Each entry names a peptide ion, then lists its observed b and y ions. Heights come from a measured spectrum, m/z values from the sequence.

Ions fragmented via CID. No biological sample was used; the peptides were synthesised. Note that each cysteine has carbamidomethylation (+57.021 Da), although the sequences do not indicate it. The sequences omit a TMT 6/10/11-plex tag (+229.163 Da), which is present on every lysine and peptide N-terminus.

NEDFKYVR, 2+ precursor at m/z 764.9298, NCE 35
> mz:274.187 int:1 y2
> mz:344.213 int:8 b1
> mz:437.251 int:3 y3
> mz:471.292 int:28 y5(2+)
> mz:473.256 int:14 b2
> mz:528.806 int:6 y6(2+)
> mz:546.808 int:5 b5(2+)
> mz:588.283 int:100 b3
> mz:593.327 int:2 y7(2+)
> mz:628.340 int:18 b6(2+)
> mz:677.874 int:33 b7(2+)
> mz:735.351 int:95 b4
> mz:794.509 int:4 y4
> mz:941.577 int:99 y5
> mz:1056.604 int:17 y6
> mz:1092.609 int:4 b5
> mz:1185.646 int:6 y7
> mz:1255.672 int:7 b6
> mz:1354.741 int:23 b7

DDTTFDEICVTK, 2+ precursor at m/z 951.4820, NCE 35
> mz:345.197 int:12 b1
> mz:376.276 int:20 y1
> mz:460.224 int:45 b2
> mz:477.323 int:24 y2
> mz:489.778 int:1 y6(2+)
> mz:561.272 int:16 b3
> mz:576.392 int:13 y3
> mz:662.319 int:12 b4
> mz:736.422 int:39 y4
> mz:809.388 int:13 b5
> mz:849.507 int:25 y5
> mz:924.415 int:100 b6
> mz:978.549 int:67 y6
> mz:1053.457 int:35 b7
> mz:1093.576 int:21 y7
> mz:1166.542 int:24 b8
> mz:1240.645 int:16 y8
> mz:1326.572 int:14 b9
> mz:1341.692 int:21 y9
> mz:1425.641 int:12 b10
> mz:1442.740 int:32 y10
> mz:1526.688 int:8 b11
> mz:1557.767 int:10 y11

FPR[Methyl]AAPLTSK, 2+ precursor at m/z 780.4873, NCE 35
> mz:376.276 int:36 y1
> mz:377.239 int:100 b1
> mz:423.268 int:7 y6(2+)
> mz:458.787 int:2 y7(2+)
> mz:463.308 int:34 y2
> mz:474.291 int:3 b2
> mz:498.813 int:1 b7(2+)
> mz:543.845 int:2 y8(2+)
> mz:549.337 int:7 b8(2+)
> mz:564.355 int:42 y3
> mz:592.372 int:56 y9(2+)
> mz:644.408 int:29 b3
> mz:677.440 int:6 y4
> mz:715.445 int:23 b4
> mz:774.492 int:52 y5
> mz:786.482 int:9 b5
> mz:845.529 int:62 y6
> mz:883.535 int:3 b6
> mz:916.567 int:71 y7
> mz:996.619 int:22 b7
> mz:1097.667 int:24 b8
> mz:1183.736 int:34 y9
> mz:1184.699 int:41 b9

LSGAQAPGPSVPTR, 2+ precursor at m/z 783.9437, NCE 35
> mz:343.254 int:22 b1
> mz:373.219 int:17 y3
> mz:430.286 int:14 b2
> mz:472.288 int:5 y4
> mz:487.308 int:13 b3
> mz:558.345 int:18 b4
> mz:559.320 int:5 y5
> mz:656.373 int:8 y6
> mz:686.403 int:63 b5
> mz:713.394 int:10 y7
> mz:757.441 int:97 b6
> mz:810.447 int:100 y8
> mz:854.493 int:2 b7
> mz:881.484 int:33 y9
> mz:911.515 int:10 b8
> mz:1009.543 int:15 y10
> mz:1080.580 int:9 y11
> mz:1095.600 int:9 b10
> mz:1137.601 int:24 y12
> mz:1194.668 int:25 b11
> mz:1224.633 int:61 y13
> mz:1392.768 int:6 b13

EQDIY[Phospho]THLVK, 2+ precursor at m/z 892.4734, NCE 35
> mz:359.213 int:12 b1
> mz:376.276 int:100 y1
> mz:475.344 int:34 y2
> mz:487.271 int:13 b2
> mz:588.428 int:20 y3
> mz:598.763 int:3 b7(2+)
> mz:602.298 int:64 b3
> mz:655.305 int:7 b8(2+)
> mz:704.839 int:7 b9(2+)
> mz:713.371 int:2 y9(2+)
> mz:715.382 int:20 b4
> mz:725.487 int:13 y4
> mz:826.535 int:25 y5
> mz:958.412 int:7 b5
> mz:1059.460 int:4 b6
> mz:1069.564 int:14 y6
> mz:1182.649 int:42 y7
> mz:1196.519 int:14 b7
> mz:1297.675 int:9 y8
> mz:1309.603 int:20 b8
> mz:1408.671 int:39 b9
> mz:1425.734 int:5 y9

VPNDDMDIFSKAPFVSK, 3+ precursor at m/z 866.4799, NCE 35
> mz:329.239 int:12 b1
> mz:376.276 int:5 y1
> mz:463.308 int:8 y2
> mz:562.376 int:4 y3
> mz:617.900 int:3 y7(2+)
> mz:655.361 int:10 b4
> mz:661.416 int:7 y8(2+)
> mz:709.445 int:3 y4
> mz:734.950 int:9 y9(2+)
> mz:770.388 int:11 b5
> mz:791.492 int:41 y10(2+)
> mz:806.497 int:37 y5
> mz:849.006 int:4 y11(2+)
> mz:877.534 int:9 y6
> mz:896.471 int:28 b12(2+)
> mz:914.526 int:23 y12(2+)
> mz:944.998 int:2 b13(2+)
> mz:972.039 int:21 y13(2+)
> mz:1016.456 int:17 b7
> mz:1018.532 int:7 b14(2+)
> mz:1029.553 int:3 y14(2+)
> mz:1068.066 int:4 b15(2+)
> mz:1086.574 int:3 y15(2+)
> mz:1111.582 int:2 b16(2+)
> mz:1129.540 int:4 b8
> mz:1135.101 int:100 y16(2+)
> mz:1234.792 int:2 y7
> mz:1276.608 int:2 b9
> mz:1321.824 int:2 y8
> mz:1468.893 int:2 y9